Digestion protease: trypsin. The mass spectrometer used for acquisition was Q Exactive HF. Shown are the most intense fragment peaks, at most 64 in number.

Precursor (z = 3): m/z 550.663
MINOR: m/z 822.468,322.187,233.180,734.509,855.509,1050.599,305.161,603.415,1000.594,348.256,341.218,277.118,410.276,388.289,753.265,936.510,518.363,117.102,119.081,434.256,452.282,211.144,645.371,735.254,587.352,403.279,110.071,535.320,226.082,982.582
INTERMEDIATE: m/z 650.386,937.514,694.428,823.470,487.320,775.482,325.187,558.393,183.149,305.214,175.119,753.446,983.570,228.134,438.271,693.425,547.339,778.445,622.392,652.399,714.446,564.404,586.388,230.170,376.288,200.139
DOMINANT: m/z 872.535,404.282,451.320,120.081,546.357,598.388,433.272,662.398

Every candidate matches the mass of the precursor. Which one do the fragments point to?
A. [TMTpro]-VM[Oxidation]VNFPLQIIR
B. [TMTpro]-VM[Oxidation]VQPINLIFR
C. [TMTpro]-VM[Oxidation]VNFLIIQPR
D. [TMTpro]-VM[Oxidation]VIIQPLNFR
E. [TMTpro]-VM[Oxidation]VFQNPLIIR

It is B, [TMTpro]-VM[Oxidation]VQPINLIFR.

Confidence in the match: 99%
Peak identities:
* 175.12 = y1
* 322.19 = y2
* 662.40 = y5
* 775.48 = y6
* 872.54 = y7
* 1000.59 = y8
* 404.28 = b1
* 650.39 = b3
* 778.45 = b4
* 305.16 = y2-NH3
* 645.37 = y5-NH3
* 855.51 = y7-NH3
* 983.57 = y8-NH3
* 487.32 = b2-CH4SO
* 586.39 = b3-CH4SO
* 714.45 = b4-CH4SO
* 376.29 = a1
* 622.39 = a3
* 183.15 = int PI-CO
* 200.14 = int VQ-CO
* 211.14 = int PI
* 228.13 = int VQ
* 325.19 = int VQP
* 341.22 = int INL
* 438.27 = int VQPI
* 120.08 = immonium F
* 305.21 = whole tag